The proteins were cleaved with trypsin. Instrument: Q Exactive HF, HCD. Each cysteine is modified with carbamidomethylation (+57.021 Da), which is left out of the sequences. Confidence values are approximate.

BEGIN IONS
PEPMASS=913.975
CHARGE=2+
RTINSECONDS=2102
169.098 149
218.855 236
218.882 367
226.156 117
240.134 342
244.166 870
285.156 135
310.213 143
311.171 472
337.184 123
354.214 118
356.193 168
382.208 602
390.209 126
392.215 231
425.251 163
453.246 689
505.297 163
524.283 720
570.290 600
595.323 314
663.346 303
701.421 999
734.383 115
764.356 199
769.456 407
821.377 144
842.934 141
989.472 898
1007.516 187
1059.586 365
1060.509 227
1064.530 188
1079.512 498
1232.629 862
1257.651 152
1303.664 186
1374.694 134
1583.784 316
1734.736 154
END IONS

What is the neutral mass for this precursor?
1825.935 Da; that is (m/z − 1.00728) times 2.

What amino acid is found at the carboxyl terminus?
Lysine (K).

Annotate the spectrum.
244.166 is y2, 570.290 is y5, 1007.516 is y9, 1064.530 is y10, 1232.629 is y12, 1303.664 is y13, 1374.694 is y14, 842.934 is y18++, 240.134 is b3, 311.171 is b4, 382.208 is b5, 453.246 is b6, 524.283 is b7, 595.323 is b8, 1257.651 is b15, 1583.784 is b18, 226.156 is y2-H2O, 354.214 is a5, 425.251 is a6, 169.098 is int(AP), 285.156 is int(AAAA)

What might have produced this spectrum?
AAPAAAAAPAGPPKDPNDPK
Probability: 99%
Other candidates: none